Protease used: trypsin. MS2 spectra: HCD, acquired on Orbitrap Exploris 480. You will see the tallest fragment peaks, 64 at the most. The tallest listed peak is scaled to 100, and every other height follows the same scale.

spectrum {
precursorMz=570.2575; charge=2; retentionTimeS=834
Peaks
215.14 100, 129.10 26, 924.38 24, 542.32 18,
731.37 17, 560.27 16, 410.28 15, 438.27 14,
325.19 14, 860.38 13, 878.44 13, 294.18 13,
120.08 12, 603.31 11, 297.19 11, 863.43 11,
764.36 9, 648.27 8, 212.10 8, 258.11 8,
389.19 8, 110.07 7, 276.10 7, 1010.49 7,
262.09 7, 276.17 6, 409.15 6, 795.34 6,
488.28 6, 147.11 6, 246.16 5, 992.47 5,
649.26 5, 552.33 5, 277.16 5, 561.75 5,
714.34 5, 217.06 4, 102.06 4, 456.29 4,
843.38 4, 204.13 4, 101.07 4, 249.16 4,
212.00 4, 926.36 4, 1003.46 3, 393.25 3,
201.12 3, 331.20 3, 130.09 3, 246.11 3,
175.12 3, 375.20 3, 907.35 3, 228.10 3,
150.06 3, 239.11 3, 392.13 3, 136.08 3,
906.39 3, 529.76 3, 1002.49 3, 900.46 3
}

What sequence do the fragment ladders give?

The precursor is at m/z 570.2575, its charge is 2+, and its neutral mass is 1138.500 Da.

The y-ion series, read from the C-terminus, with a start of 19.018 (water plus a proton):
y1 175.12: +156.10 = R
y2 246.16: +71.04 = A
y3 375.20: +129.04 = E
y4 488.28: +113.08 = L/I
y5 603.31: +115.03 = D
y6 731.37: +128.06 = Q
y7 878.44: +147.07 = F
y8 992.47: +114.03 = N
Going from the last y ion to the whole peptide (MH+): 147.04 = M(+15.99)

From a start of one proton (1.007), the b ions read from the N-terminal end:
b2 262.09: +261.08 = possibly M(+15.99) + N
b3 409.15: +147.06 = F

We match the spectrum to M[Oxidation]NFQDIEAR, calculated mass 1138.508 Da. Caveat: nothing in these steps tells L from I.

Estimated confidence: 90%
Explained peaks: [(101.07, "immonium Q"), (102.06, "immonium E"), (120.08, "immonium F"), (175.12, "y1+"), (246.16, "y2+"), (262.09, "b2+"), (375.20, "y3+"), (392.13, "b3-NH3+"), (409.15, "b3+"), (488.28, "y4+"), (561.75, "p-NH3++"), (603.31, "y5+"), (714.34, "y6-NH3+"), (731.37, "y6+"), (878.44, "y7+"), (992.47, "y8+")]